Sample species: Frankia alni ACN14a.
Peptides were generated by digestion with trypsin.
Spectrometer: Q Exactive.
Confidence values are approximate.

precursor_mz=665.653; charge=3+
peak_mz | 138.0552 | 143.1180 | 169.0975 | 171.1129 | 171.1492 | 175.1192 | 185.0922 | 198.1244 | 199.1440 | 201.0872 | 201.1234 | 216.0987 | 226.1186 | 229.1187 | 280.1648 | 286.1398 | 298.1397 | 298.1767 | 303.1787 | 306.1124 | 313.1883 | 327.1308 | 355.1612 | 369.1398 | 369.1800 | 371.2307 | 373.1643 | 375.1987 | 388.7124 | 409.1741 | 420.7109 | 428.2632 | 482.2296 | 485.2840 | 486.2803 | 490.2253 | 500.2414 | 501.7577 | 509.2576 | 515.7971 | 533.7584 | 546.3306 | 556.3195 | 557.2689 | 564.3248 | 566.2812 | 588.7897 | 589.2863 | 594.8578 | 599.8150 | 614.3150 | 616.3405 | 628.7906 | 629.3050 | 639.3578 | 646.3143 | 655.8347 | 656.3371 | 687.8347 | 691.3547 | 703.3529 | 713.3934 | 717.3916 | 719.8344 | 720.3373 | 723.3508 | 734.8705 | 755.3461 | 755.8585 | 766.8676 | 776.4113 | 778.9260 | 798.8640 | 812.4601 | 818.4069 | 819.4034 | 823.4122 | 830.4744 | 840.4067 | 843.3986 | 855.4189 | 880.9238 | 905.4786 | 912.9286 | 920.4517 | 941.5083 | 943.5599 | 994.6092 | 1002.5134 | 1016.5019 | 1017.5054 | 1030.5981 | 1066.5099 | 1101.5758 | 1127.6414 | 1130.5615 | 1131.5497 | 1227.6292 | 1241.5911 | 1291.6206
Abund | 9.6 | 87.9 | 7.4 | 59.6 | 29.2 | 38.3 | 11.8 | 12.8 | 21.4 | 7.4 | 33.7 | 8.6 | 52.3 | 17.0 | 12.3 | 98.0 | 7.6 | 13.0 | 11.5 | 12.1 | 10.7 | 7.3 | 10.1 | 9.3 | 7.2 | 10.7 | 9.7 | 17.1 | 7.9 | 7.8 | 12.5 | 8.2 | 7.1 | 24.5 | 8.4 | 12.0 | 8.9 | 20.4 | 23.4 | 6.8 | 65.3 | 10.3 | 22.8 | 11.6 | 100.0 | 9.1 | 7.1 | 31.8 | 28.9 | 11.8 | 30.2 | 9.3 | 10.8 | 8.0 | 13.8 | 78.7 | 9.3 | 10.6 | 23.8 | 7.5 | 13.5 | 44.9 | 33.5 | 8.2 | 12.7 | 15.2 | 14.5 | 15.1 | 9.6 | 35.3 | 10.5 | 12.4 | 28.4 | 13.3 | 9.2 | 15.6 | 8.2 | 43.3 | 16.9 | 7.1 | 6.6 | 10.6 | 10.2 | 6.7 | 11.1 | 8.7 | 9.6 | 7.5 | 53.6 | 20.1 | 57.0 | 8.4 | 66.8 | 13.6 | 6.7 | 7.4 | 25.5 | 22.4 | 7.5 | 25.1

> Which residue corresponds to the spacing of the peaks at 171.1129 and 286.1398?
The spacing of 115.0269 matches aspartate (D), whose residue mass is 115.0269.

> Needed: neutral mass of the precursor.
Subtract 1.00728 from the m/z and multiply the result by 3: 1993.937 Da.

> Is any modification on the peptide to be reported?
Yes: oxidation on M7 and oxidation on M13.

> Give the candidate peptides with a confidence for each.
GLDLSAM[+15.9949]PQPEHM[+15.9949]APAAAR
ID confidence: confident
Competing matches: n/a

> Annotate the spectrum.
y1 +R at 175.1192, y5 at 485.2840, y6 +A at 556.3195, y7 +M[+15.9949] at 703.3529, y8 +H at 840.4067, y8²⁺ at 420.7109, y10 +PE at 1066.5099, y10²⁺ at 533.7584, y12 +PQ at 1291.6206, y12²⁺ at 646.3143, y13²⁺ +M[+15.9949] at 719.8344, y14²⁺ +A at 755.3461, y15²⁺ +S at 798.8640, y17²⁺ +DL at 912.9286, b2 +GL at 171.1129, b3 +D at 286.1398, y7-CH4SO at 639.3578, y8-CH4SO at 776.4113, y8-CH4SO²⁺ at 388.7124, y10-CH4SO at 1002.5134, y10-CH4SO²⁺ at 501.7577, y11-H2O²⁺ at 588.7897, y12-CH4SO at 1227.6292, y12-CH4SO²⁺ at 614.3150, y13-CH4SO²⁺ at 687.8347, y14-CH4SO²⁺ at 723.3508, y15-CH4SO²⁺ at 766.8676, y17-CH4SO²⁺ at 880.9238, a2 at 143.1180, int. SAM[+15.9949] at 306.1124, int. QPE at 355.1612, y13²⁺ iso1 at 720.3373
Probable second peptide in the scan: SDPSIIKVDAER (2+), giving y3 at 375.1987, y4 at 490.2253, y6 at 717.3916, y7 at 830.4744, y8 at 943.5599, y10 at 1127.6414